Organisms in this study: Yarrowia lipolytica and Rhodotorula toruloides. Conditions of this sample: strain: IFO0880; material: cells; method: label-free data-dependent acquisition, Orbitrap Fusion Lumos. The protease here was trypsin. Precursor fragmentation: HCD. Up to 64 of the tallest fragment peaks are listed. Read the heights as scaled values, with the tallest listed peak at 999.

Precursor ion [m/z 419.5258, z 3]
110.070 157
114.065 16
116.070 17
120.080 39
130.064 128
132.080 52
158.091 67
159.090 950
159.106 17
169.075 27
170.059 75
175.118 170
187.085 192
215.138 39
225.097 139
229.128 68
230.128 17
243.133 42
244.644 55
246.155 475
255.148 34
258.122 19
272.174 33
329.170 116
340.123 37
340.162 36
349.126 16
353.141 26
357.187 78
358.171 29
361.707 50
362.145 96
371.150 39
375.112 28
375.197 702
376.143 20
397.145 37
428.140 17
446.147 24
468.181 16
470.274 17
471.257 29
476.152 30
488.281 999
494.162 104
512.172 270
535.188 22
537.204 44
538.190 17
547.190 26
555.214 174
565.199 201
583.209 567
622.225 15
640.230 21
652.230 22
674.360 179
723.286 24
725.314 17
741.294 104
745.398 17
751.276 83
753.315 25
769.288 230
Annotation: y1 at 175.12 | y2 at 246.16 | y3 at 375.20 | y4 at 488.28 | y4++ at 244.64 | y5 at 674.36 | y6 at 745.40 | b2 at 225.10 | b3 at 340.12 | b4 at 397.15 | b5 at 512.17 | b6 at 583.21 | b7 at 769.29 | y1-NH3 at 158.09 | y2-NH3 at 229.13 | y3-H2O at 357.19 | y3-NH3 at 358.17 | y4-H2O at 470.27 | y4-NH3 at 471.26 | y5-NH3++ at 329.17 | b5-H2O at 494.16 | b6-H2O at 565.20 | b7-H2O at 751.28 | b7-H2O++ at 376.14 | a6 at 555.21 | a7 at 741.29 | internal LE-CO at 215.14 | internal AW-CO at 230.13 | internal LE at 243.13 | internal AW at 258.12 | internal SN[Deamidated]GD at 375.11 | imm. H at 110.07 | imm. W at 159.09
Possible identities:
* HSN[Deamidated]GDAWLEAR (confident)
Error: -2.1 ppm
Matched intensity: 84%
Measured neutral mass: 1255.556 Da
Residues whose order the peaks leave open: H1-S2